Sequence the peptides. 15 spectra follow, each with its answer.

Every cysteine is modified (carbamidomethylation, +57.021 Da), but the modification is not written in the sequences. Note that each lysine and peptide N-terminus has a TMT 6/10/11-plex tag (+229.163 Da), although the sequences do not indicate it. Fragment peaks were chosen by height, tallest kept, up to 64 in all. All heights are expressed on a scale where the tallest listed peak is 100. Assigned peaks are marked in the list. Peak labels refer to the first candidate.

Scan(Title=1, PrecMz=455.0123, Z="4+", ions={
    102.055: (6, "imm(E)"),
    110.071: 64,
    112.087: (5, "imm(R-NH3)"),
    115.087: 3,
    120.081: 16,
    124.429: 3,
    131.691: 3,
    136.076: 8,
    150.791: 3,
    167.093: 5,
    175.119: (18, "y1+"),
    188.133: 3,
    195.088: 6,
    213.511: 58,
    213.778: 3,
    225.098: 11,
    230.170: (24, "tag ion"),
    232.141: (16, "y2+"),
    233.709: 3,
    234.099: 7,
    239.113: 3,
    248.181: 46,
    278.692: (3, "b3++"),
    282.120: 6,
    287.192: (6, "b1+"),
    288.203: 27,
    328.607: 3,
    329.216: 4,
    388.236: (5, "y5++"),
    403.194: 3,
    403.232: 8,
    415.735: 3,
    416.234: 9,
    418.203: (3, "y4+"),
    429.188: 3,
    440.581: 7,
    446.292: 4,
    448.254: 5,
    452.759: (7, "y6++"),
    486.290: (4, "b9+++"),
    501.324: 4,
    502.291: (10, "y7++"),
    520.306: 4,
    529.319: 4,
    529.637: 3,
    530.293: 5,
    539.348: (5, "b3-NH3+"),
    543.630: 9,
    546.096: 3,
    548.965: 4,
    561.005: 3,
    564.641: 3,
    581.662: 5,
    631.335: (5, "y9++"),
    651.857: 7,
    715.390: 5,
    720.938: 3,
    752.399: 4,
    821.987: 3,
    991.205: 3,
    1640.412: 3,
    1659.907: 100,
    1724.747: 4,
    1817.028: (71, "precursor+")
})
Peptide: GLREEVEKGEGR (fairly confident, 90%)
Precursor error: -0.4 ppm; Backbone bonds with an ion: 9 of 11; Protein: BICD family-like cargo adapter 2 (BICDL2, A1A5D9); Residues: 222-233; Precursor neutral mass: 1816.020 Da

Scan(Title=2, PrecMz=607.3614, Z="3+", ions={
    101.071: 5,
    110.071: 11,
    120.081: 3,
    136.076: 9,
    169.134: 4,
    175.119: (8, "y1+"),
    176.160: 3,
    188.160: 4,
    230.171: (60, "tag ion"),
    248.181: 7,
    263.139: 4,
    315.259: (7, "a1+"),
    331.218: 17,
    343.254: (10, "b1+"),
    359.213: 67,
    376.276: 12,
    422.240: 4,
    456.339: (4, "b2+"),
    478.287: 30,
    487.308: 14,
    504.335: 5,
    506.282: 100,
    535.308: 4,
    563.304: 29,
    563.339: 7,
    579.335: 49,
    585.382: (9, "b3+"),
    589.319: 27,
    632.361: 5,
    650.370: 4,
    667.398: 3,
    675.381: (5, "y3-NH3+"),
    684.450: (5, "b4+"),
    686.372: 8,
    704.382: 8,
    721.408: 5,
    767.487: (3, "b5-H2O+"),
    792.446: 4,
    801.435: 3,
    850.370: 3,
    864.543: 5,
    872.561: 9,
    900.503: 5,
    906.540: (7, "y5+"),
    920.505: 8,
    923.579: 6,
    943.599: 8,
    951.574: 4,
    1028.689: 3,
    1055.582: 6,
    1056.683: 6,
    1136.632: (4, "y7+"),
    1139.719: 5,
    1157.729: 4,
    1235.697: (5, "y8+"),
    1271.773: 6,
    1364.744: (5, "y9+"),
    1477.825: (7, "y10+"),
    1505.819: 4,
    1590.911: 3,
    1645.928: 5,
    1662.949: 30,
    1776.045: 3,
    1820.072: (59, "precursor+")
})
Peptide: LIEVTETICKR (fairly confident, 90%)
Precursor error: -1.1 ppm; Backbone bonds with an ion: 6 of 10; Protein: Protein canopy homolog 3 (CNPY3, Q9BT09); Residues: 96-106; Precursor neutral mass: 1819.062 Da

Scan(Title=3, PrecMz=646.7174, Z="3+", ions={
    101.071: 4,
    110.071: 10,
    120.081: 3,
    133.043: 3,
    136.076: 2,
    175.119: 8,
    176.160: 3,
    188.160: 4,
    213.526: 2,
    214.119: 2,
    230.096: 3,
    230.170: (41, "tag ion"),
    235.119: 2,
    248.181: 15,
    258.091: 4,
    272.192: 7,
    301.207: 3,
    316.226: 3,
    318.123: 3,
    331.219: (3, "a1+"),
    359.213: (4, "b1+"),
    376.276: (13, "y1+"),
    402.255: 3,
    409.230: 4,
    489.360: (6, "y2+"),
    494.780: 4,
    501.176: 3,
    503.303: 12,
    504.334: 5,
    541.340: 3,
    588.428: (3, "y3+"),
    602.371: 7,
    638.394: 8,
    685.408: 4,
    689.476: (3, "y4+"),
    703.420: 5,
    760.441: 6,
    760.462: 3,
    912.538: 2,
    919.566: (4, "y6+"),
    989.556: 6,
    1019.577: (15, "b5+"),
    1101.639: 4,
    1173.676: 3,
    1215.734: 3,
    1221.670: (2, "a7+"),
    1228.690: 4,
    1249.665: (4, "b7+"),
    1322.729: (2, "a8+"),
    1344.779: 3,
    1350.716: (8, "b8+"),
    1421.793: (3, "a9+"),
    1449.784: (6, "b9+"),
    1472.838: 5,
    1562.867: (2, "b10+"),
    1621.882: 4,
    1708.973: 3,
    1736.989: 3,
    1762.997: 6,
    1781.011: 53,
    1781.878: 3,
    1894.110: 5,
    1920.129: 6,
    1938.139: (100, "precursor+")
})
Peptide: ETSKDTETVLK (fairly confident, 90%)
Precursor error: +0.7 ppm; Backbone bonds with an ion: 6 of 10; Protein: ADP-ribosylation factor GTPase-activating protein 3 (ARFGAP3, Q9NP61); Residues: 382-392; Precursor neutral mass: 1937.130 Da

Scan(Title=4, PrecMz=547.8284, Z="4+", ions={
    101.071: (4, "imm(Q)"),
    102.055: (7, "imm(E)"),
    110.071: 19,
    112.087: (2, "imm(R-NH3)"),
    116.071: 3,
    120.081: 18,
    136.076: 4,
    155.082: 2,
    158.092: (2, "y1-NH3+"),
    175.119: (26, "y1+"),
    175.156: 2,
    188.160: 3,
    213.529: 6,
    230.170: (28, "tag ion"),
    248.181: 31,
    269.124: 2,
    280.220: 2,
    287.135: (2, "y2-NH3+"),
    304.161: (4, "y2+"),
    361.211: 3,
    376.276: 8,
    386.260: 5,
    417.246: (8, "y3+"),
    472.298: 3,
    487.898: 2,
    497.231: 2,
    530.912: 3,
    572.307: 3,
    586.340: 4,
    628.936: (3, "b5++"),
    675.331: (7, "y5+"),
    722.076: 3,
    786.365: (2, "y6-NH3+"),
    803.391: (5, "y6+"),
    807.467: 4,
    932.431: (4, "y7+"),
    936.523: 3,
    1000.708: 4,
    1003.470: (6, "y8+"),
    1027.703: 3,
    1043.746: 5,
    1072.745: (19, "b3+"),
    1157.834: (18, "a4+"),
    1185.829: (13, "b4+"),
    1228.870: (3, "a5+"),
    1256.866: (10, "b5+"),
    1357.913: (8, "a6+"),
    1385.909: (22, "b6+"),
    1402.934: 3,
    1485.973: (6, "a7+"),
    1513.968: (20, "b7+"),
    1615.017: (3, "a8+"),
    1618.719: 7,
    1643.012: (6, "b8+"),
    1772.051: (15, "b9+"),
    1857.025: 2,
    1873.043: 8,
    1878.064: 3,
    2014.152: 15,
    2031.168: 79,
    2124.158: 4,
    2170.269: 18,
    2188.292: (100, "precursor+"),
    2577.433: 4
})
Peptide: KKQLAEQEELER (confident, 99%)
Precursor error: +0.6 ppm; Backbone bonds with an ion: 9 of 11; Protein: Switch-associated protein 70 (SWAP70, Q9UH65); Residues: 328-339; Precursor neutral mass: 2187.284 Da

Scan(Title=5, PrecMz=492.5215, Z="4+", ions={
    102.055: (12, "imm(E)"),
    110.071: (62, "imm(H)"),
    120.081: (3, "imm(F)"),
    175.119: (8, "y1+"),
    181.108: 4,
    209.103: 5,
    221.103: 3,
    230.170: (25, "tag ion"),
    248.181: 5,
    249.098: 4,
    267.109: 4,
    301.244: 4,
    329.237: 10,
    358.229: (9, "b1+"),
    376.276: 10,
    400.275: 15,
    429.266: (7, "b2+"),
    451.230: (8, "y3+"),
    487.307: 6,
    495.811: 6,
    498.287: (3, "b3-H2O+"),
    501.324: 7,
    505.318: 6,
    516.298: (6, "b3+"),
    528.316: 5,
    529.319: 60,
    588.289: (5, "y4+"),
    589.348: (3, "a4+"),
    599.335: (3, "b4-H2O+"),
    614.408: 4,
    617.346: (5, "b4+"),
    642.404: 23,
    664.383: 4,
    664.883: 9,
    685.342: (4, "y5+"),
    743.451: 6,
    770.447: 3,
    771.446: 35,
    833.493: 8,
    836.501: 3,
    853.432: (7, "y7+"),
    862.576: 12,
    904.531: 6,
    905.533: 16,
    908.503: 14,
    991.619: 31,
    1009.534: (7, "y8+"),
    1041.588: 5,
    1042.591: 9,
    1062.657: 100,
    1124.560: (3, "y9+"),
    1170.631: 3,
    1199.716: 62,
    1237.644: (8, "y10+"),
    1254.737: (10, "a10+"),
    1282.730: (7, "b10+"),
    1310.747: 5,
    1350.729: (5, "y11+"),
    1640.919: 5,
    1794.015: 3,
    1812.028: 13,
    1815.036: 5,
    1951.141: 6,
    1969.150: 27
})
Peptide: QASTLIDRPAPHFER (confident, 99%)
Precursor error: -0.9 ppm; Backbone bonds with an ion: 12 of 14; Protein: Band 4.1-like protein 2 (EPB41L2, O43491); Residues: 527-541; Precursor neutral mass: 1966.057 Da

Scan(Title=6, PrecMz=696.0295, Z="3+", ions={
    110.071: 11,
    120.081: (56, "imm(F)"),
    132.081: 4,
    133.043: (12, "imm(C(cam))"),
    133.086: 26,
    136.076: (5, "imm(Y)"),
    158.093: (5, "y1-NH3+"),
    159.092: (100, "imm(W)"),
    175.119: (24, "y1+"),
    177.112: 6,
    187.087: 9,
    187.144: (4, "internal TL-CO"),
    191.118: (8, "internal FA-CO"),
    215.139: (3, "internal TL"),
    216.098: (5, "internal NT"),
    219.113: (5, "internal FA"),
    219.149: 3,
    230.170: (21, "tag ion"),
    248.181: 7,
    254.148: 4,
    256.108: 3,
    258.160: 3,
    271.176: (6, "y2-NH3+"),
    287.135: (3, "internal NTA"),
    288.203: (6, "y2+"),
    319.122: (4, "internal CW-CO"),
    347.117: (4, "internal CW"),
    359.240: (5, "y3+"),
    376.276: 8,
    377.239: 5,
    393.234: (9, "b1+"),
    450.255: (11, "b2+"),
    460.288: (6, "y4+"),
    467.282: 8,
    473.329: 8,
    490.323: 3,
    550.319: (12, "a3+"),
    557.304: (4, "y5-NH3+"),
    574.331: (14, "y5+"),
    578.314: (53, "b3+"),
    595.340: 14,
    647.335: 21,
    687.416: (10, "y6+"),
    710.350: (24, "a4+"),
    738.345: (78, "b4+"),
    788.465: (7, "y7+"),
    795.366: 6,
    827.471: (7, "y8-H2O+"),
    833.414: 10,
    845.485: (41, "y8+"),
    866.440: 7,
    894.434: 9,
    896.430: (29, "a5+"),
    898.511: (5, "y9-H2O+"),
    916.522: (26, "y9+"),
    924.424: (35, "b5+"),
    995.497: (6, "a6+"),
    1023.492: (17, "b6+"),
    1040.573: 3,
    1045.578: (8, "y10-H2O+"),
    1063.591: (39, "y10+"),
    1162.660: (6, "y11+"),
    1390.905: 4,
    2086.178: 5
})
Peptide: YGQCWVFAGTLNTALR (confident, 99%)
Precursor error: -0.1 ppm; Backbone bonds with an ion: 15 of 15; Protein: Protein-glutamine gamma-glutamyltransferase E (TGM3, Q08188); Residues: 270-285; Precursor neutral mass: 2085.067 Da

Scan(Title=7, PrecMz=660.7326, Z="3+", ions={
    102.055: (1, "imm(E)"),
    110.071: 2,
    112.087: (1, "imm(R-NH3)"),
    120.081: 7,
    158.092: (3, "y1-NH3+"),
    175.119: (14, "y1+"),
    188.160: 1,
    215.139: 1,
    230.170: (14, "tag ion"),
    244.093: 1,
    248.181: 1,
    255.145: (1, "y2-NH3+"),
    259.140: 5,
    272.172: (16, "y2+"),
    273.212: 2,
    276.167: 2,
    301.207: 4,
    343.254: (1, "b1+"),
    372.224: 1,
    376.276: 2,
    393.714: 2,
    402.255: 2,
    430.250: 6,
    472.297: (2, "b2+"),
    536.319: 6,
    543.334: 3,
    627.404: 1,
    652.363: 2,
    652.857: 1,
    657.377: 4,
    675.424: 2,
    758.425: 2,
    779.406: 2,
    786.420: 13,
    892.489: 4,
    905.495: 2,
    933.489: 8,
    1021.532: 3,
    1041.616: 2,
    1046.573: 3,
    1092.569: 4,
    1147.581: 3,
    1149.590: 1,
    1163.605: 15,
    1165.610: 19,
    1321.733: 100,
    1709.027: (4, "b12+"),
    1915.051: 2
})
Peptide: LEPVPLKGTSLDPR (fairly confident, 90%)
Precursor error: -3.1 ppm; Backbone bonds with an ion: 4 of 13; Protein: Protein flightless-1 homolog (FLII, Q13045); Residues: 632-645; Precursor neutral mass: 1979.176 Da

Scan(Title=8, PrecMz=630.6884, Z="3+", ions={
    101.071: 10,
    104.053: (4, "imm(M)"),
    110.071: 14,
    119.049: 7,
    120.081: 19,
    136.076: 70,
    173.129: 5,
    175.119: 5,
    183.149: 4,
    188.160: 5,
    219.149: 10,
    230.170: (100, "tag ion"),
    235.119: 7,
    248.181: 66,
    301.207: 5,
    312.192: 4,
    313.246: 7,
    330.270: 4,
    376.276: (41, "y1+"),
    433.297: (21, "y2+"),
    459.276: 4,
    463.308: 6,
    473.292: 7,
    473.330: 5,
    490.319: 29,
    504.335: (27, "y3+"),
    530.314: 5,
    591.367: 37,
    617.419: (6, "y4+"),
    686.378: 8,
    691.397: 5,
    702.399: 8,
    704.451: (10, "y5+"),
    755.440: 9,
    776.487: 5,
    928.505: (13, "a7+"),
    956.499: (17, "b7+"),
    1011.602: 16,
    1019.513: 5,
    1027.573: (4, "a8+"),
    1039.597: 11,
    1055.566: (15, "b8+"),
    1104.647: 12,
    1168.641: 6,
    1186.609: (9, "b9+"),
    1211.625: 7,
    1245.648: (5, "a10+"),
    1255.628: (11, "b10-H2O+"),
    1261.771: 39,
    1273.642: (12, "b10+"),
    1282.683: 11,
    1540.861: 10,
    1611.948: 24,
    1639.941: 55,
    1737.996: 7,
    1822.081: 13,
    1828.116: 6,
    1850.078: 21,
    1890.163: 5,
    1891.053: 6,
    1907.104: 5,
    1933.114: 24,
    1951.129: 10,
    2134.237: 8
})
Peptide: RPGEEGTVMSLAGK (confident, 99%)
Precursor error: -0.7 ppm; Backbone bonds with an ion: 7 of 13; Protein: Mitochondrial import receptor subunit TOM40 homolog (TOMM40, O96008); Residues: 240-253; Precursor neutral mass: 1889.043 Da

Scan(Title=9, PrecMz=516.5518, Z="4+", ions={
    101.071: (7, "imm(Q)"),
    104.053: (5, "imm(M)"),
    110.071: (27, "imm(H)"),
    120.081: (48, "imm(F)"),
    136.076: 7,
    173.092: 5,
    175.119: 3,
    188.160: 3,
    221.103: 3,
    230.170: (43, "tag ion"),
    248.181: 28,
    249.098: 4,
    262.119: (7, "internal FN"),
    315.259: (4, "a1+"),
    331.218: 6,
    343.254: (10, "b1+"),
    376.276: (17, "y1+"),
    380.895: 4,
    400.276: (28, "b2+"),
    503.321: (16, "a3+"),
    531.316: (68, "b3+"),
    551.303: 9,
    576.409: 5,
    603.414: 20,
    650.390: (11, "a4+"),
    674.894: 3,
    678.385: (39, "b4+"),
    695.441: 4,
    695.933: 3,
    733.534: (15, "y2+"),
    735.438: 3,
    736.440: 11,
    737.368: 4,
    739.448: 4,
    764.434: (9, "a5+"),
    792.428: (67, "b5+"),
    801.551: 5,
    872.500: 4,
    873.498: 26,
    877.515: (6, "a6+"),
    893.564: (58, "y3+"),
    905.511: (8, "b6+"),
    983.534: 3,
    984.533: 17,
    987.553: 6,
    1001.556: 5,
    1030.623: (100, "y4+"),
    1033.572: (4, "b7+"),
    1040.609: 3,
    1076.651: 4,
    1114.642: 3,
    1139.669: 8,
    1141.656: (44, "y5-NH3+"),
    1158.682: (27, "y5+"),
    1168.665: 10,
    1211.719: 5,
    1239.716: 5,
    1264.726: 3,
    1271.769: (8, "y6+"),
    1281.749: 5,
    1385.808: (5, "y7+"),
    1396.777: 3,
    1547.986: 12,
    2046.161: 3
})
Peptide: LGMFNIQHCKK (confident, 99%)
Precursor error: -0.4 ppm; Backbone bonds with an ion: 10 of 10; Protein: Alpha-1-antitrypsin (SERPINA1, P01009); Residues: 248-258; Precursor neutral mass: 2062.178 Da

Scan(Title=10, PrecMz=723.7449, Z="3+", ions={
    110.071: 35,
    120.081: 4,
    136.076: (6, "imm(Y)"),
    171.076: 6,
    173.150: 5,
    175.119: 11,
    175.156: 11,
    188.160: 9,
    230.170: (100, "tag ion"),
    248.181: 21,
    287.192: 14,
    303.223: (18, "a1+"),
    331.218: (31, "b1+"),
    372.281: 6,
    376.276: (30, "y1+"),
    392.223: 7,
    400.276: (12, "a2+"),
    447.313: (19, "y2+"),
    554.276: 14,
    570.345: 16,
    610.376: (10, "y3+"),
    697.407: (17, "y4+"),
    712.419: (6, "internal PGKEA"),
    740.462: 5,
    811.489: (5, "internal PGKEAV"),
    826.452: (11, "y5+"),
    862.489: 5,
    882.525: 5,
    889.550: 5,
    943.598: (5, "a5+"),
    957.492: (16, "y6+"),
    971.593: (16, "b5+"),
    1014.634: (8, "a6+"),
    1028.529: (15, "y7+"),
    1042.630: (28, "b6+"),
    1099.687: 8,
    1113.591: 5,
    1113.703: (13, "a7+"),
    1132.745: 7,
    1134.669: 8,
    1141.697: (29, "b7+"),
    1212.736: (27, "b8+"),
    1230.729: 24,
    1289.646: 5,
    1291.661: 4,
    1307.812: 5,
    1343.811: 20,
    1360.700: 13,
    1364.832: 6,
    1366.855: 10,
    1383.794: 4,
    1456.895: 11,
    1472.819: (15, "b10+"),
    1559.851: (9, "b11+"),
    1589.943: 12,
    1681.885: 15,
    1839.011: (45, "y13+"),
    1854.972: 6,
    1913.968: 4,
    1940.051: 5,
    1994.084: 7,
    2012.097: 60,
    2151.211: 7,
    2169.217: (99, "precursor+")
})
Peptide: TPGKEAVAMESYAK (confident, 99%)
Precursor error: +0.4 ppm; Backbone bonds with an ion: 10 of 13; Protein: T-complex protein 1 subunit beta (CCT2, P78371); Residues: 428-441; Precursor neutral mass: 2168.213 Da

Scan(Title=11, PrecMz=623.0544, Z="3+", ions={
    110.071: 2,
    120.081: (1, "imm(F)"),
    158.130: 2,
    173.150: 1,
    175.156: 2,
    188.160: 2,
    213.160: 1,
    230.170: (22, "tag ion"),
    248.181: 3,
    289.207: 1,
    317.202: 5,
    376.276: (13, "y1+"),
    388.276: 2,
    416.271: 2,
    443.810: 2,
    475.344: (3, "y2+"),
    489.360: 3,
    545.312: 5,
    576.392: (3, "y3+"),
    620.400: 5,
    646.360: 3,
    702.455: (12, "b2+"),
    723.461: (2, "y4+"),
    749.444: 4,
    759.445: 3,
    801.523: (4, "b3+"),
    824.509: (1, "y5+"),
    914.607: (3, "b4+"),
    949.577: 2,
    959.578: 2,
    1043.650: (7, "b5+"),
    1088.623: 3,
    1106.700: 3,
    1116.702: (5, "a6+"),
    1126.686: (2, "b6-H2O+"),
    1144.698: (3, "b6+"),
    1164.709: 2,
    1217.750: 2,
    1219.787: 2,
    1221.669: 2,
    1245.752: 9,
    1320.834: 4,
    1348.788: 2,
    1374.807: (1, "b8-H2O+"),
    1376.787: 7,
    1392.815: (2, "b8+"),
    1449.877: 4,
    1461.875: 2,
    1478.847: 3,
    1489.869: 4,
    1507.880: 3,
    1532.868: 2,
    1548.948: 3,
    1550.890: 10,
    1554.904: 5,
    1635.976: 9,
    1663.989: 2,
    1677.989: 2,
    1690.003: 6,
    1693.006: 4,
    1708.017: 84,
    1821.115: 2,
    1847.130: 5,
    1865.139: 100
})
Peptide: KDVLETFTVK (fairly confident, 90%)
Precursor error: -1.1 ppm; Backbone bonds with an ion: 8 of 9; Protein: CD9 antigen (CD9, P21926); Residues: 170-179; Precursor neutral mass: 1866.141 Da

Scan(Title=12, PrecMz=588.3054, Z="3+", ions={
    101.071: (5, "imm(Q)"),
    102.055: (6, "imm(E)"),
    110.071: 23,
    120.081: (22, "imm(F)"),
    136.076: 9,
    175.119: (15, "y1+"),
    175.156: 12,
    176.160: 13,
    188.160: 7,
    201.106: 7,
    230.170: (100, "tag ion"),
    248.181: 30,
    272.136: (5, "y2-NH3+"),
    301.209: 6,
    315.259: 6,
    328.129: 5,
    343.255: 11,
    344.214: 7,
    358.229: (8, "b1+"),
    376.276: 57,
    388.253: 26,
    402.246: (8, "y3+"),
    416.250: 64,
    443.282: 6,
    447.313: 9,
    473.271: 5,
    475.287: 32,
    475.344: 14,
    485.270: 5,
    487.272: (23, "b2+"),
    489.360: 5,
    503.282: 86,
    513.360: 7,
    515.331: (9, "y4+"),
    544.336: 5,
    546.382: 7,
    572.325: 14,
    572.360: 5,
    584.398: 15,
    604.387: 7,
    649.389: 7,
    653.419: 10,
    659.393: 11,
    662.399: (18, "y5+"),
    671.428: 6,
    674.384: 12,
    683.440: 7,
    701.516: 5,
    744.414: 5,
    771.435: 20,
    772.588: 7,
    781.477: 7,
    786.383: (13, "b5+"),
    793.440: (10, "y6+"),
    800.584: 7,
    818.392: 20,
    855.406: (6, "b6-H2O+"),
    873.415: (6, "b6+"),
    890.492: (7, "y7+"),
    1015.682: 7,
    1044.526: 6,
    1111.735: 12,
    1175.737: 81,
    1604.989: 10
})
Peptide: QEPSDSPMFIINR (fairly confident, 90%)
Precursor error: +1.2 ppm; Backbone bonds with an ion: 9 of 12; Protein: Desmoglein-1 (DSG1, Q02413); Residues: 201-213; Precursor neutral mass: 1761.894 Da

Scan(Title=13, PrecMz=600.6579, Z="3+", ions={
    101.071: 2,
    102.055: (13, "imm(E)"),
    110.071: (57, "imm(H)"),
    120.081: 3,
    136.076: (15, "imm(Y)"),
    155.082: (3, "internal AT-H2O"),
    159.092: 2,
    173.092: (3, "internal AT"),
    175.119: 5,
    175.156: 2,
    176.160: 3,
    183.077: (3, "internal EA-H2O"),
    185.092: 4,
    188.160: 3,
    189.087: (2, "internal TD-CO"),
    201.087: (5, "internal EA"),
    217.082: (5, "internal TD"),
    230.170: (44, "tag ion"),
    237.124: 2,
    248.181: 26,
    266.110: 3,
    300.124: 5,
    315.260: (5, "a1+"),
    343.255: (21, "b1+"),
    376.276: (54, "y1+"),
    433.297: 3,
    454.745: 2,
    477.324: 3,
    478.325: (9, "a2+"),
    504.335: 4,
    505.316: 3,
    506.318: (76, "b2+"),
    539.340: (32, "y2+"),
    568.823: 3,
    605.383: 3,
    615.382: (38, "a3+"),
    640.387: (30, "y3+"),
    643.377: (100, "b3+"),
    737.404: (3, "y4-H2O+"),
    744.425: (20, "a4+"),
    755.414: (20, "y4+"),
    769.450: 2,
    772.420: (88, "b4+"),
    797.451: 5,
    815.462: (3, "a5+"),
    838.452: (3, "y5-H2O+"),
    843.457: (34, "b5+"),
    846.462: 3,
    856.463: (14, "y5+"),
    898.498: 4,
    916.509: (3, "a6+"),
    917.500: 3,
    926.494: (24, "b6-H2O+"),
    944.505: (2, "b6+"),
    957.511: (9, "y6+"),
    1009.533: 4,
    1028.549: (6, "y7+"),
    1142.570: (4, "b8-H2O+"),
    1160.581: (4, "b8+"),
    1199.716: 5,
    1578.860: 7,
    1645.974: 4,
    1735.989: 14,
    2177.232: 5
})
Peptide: LYHEATTDTYK (confident, 99%)
Precursor error: +0.6 ppm; Backbone bonds with an ion: 10 of 10; Protein: Transmembrane protein 70, mitochondrial (TMEM70, Q9BUB7); Residues: 170-180; Precursor neutral mass: 1798.952 Da

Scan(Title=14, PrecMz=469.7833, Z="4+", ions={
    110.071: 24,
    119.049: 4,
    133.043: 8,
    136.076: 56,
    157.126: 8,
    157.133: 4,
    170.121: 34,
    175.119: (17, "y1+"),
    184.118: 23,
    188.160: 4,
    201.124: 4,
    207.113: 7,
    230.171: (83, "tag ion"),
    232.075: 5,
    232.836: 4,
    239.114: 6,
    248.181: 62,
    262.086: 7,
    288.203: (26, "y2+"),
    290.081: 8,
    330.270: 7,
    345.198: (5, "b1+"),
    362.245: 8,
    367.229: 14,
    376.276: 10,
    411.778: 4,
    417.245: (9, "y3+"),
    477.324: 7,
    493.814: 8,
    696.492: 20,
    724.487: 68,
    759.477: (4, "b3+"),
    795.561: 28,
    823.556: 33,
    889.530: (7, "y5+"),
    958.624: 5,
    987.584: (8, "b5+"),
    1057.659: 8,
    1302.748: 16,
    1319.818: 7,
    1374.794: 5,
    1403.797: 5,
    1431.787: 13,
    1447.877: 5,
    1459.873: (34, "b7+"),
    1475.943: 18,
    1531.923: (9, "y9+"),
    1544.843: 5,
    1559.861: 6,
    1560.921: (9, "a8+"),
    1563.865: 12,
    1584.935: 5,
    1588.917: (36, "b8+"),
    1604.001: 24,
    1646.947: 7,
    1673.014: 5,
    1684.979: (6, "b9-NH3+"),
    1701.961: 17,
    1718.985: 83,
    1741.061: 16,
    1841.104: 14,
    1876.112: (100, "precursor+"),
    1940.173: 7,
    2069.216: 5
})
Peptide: DGKLDKDEIR (fairly confident, 90%)
Precursor error: +0.4 ppm; Backbone bonds with an ion: 6 of 9; Protein: Reticulocalbin-1 (RCN1, Q15293); Residues: 261-270; Precursor neutral mass: 1875.104 Da

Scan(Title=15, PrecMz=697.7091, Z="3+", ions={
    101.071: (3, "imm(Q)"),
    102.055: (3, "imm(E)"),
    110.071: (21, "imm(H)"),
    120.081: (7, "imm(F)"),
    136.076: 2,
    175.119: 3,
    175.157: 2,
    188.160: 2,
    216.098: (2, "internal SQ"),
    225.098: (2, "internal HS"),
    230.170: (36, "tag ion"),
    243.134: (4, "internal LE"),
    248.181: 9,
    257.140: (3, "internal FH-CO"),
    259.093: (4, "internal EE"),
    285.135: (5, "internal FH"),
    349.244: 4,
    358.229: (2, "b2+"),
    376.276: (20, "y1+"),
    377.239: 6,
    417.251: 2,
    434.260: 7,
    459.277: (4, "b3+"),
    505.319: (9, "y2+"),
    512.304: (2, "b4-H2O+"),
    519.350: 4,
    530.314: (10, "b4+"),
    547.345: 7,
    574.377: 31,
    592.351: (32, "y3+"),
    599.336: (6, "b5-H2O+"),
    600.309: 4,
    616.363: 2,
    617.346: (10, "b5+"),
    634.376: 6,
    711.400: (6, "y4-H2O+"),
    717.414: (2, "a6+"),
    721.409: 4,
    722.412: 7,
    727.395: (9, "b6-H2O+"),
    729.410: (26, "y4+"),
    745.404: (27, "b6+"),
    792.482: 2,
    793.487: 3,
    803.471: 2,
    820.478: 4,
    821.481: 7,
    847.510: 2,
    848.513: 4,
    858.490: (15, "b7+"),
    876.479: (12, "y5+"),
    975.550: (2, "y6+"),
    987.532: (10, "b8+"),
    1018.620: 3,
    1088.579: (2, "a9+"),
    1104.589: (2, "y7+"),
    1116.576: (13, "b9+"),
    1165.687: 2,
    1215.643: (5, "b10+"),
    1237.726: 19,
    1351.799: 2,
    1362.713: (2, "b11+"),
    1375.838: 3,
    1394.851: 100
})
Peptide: GATASQLEEVFHSEK (confident, 99%)
Precursor error: +0.2 ppm; Backbone bonds with an ion: 13 of 14; Protein: Serpin B13 (SERPINB13, Q9UIV8); Residues: 47-61; Precursor neutral mass: 2090.105 Da

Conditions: The analysed material came from Homo sapiens. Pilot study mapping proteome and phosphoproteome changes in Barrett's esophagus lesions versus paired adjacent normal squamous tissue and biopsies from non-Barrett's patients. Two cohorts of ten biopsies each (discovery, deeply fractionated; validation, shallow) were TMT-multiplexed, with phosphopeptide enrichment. Digestion: trypsin. Data were collected on Q Exactive HF-X. These are deconvoluted peaks, so an ion of higher charge, the precursor included, can appear at its 1+ m/z.